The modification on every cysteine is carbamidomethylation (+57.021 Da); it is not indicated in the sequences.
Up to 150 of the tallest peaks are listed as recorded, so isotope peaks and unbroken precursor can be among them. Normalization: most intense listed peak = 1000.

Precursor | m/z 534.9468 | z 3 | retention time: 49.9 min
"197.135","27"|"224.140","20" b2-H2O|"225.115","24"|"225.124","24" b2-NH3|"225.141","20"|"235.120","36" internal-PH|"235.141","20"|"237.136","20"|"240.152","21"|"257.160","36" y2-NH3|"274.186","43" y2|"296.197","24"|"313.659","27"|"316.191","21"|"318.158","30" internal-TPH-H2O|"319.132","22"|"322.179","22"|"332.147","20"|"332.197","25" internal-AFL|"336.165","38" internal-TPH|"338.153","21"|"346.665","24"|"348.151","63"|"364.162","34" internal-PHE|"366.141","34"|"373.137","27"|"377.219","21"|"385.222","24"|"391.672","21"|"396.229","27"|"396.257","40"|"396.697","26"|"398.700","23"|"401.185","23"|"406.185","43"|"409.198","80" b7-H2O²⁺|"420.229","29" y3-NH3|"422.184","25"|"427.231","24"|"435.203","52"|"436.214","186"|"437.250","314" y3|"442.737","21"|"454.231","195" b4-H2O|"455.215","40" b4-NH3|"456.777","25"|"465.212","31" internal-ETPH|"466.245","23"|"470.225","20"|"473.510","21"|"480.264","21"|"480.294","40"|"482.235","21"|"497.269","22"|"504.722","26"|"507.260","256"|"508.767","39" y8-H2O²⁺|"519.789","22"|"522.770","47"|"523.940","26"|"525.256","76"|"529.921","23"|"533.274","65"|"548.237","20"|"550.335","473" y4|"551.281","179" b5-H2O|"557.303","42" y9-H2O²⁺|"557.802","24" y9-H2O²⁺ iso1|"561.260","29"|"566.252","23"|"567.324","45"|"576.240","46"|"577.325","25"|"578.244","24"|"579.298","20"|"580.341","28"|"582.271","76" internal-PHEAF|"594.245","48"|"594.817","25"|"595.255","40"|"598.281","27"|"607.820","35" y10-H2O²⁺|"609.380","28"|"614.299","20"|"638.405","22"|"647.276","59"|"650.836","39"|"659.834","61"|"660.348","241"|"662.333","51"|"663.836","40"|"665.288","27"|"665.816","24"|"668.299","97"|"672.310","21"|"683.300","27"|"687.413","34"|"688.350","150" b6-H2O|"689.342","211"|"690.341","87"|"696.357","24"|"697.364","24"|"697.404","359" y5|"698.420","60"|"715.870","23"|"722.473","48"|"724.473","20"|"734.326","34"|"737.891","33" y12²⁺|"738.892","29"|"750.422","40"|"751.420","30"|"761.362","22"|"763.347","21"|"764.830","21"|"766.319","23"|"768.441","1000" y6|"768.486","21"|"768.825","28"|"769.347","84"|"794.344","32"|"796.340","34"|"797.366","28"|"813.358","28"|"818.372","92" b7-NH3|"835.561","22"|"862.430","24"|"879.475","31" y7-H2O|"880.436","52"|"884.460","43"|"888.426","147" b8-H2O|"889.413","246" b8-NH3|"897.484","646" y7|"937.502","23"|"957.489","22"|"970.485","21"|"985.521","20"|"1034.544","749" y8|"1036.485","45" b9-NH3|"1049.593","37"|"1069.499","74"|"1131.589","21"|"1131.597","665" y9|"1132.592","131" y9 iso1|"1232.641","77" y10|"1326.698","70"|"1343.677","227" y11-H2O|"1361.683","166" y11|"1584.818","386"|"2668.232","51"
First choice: QLETPHEAFLYVR
ID confidence: 0.99
Mods: none; Precursor error: -1.0 ppm; Explained intensity: 58%; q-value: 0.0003; Precursor neutral mass: 1601.819 Da; Residues the ladder does not order: V12-R13

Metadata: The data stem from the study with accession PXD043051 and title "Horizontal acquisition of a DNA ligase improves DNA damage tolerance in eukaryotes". Organism(s): Adineta vaga. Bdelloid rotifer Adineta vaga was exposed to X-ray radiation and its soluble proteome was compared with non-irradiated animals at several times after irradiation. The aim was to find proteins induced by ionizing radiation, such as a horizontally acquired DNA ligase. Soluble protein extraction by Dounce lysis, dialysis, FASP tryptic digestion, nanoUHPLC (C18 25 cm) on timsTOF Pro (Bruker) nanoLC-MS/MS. The sample: material: whole animal soluble protein extract. Digestion of the proteins employed trypsin. MS/MS acquired on timsTOF Pro.